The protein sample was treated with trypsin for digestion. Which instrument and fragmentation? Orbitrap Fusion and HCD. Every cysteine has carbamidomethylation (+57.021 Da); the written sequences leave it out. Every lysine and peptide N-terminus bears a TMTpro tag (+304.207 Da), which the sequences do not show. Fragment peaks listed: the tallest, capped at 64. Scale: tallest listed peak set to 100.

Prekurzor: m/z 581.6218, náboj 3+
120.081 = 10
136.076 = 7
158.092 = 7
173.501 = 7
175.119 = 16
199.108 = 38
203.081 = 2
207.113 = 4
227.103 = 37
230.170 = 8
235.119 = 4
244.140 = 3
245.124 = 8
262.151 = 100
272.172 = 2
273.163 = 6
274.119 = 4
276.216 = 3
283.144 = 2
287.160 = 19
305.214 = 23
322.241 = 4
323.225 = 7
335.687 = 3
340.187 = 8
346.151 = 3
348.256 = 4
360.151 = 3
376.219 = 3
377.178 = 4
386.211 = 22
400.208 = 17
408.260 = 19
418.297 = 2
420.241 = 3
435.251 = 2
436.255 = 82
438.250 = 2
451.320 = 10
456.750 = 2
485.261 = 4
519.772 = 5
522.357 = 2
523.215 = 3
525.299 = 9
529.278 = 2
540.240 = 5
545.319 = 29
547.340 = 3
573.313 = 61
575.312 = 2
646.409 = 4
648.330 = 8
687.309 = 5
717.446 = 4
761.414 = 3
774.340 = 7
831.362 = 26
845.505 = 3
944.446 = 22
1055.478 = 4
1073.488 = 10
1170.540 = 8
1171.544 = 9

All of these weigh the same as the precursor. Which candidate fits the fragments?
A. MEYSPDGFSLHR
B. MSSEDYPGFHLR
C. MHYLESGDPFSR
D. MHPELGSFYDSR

Candidate D.

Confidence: 0.99
Fragment matches: y1 = 175.119; y2 = 262.151; y3 = 377.178; y4 = 540.240; y5 = 687.309; y6 = 774.340; y7 = 831.362; y8 = 944.446; y9 = 1073.488; y10 = 1170.540; b1 = 436.255; b2 = 573.313; b2^2 = 287.160; b3^2 = 335.687; b4^2 = 400.208; b5^2 = 456.750; b6^2 = 485.261; y1-NH3 = 158.092; y2-H2O = 244.140; y2-NH3 = 245.124; y3-NH3 = 360.151; y4-NH3 = 523.215; y9-H2O = 1055.478; b7-H2O^2 = 519.772; a1 = 408.260; a2 = 545.319; int. PE-CO = 199.108; int. PE = 227.103; int. HP = 235.119; int. PEL = 340.187; imm(F) = 120.081; imm(Y) = 136.076; intact tag = 305.214; y10 13C = 1171.544